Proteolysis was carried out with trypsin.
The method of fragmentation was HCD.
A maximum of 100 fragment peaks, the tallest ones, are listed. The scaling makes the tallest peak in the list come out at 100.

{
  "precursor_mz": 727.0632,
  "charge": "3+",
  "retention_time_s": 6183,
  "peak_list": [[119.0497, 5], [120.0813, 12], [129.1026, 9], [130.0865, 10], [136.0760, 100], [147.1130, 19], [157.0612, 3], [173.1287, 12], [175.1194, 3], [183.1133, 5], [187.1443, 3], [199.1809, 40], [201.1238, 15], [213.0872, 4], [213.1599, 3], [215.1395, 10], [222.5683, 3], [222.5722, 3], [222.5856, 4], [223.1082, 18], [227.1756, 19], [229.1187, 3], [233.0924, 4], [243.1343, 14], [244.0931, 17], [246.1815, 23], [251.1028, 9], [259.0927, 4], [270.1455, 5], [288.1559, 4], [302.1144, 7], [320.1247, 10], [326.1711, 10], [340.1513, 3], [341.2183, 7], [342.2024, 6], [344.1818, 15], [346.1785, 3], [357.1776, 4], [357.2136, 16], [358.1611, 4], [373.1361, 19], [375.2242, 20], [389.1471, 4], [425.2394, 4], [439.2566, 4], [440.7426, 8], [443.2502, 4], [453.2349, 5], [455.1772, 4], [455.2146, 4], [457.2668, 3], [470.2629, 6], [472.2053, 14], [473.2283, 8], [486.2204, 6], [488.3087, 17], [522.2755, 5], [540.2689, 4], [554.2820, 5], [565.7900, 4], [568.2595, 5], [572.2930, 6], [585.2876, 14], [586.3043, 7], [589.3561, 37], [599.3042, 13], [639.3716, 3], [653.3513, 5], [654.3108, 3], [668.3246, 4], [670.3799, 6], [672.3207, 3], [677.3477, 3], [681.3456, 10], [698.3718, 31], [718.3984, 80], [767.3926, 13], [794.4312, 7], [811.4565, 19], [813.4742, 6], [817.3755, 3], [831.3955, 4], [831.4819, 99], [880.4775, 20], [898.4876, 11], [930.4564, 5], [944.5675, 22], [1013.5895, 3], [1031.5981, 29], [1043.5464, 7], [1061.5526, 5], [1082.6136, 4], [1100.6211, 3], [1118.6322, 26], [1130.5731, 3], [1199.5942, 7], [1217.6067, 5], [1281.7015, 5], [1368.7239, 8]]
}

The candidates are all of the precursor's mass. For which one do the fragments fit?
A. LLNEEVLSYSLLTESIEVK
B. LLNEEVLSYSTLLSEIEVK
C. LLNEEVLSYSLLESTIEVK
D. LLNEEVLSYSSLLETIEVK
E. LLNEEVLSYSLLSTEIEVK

Option D: LLNEEVLSYSSLLETIEVK. b and y ions that find a matching peak: 16 for A, 16 for B, 17 for C, 20 for D and 17 for E.

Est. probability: 0.99
Explained peaks:
immonium Y	136.0760
y7	831.4819
y6	718.3984
a2	199.1809
y5	589.3561
b6	698.3718
y9	1031.5981
y10	1118.6322
y2	246.1815
y8	944.5675
y3	375.2242
b8-18	880.4775
b2	227.1756
y1	147.1130
internal NEE	373.1361
b7	811.4565
internal SY-28	223.1082
internal NE	244.0931
y4	488.3087
y3-18	357.2136
internal LS	201.1238
internal LET	344.1818
internal NEEV	472.2053
internal LE	243.1343
b5	599.3042
internal LS-28	173.1287
b8	898.4876
b6-17	681.3456
internal LET-18	326.1711
internal TI	215.1395
y1-17	130.0865
internal SY	251.1028
y1-18	129.1026
y12	1368.7239
internal ETIE	473.2283
b9-18	1043.5464
b7-17	794.4312
b3	341.2183
b4	470.2629
a6	670.3799
y7-18	813.4742
internal LNEE	486.2204
internal EVL	342.2024
internal LS-18	183.1133
internal SSL-18	270.1455
y11	1281.7015
b9	1061.5526
b4-17	453.2349
b11-18	1217.6067
internal SLLE	443.2502
internal LNE	357.1776
internal EEV	358.1611
internal EE	259.0927
internal SSL	288.1559
internal SY-18	233.0924
internal EV	229.1187
internal EEV-18	340.1513
y9-18	1013.5895
b10-18	1130.5731
internal VL	213.1599
internal TI-28	187.1443
y10-18	1100.6211
internal LLET	457.2668